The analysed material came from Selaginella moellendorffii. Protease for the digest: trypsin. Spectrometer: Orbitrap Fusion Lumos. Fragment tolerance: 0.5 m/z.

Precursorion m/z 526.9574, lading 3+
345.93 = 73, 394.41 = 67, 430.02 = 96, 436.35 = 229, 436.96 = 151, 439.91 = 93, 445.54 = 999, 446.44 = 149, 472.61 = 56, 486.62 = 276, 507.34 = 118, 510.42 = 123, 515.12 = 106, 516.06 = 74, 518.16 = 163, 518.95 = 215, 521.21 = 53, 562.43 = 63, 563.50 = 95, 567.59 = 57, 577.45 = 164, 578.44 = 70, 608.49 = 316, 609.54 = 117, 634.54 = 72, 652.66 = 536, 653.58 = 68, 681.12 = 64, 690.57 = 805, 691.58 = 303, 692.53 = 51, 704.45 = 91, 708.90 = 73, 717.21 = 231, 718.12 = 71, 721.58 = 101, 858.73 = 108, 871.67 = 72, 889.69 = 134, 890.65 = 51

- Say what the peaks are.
  507.34	y4+
608.49	y5+
721.58	y6+
889.69	y8+
445.54	y8++
577.45	b5+
690.57	b6+
345.93	b6++
394.41	b7++
858.73	b8+
430.02	b8++
486.62	b9++
704.45	y6-NH3+
871.67	y8-H2O+
436.35	y8-H2O++
717.21	b13++ or y13-H2O++
521.21	parent-H2O+++
578.44	b5+ 13C
609.54	y5+ 13C
691.58	b6+ 13C
890.65	y8+ 13C

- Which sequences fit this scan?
  KYGEVLPALTNM(ox)VK
Probability correct: 0.99

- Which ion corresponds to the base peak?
  Identity of m/z 445.54: y8++ - the last 8 residues (PALTNMVK), charge 2+.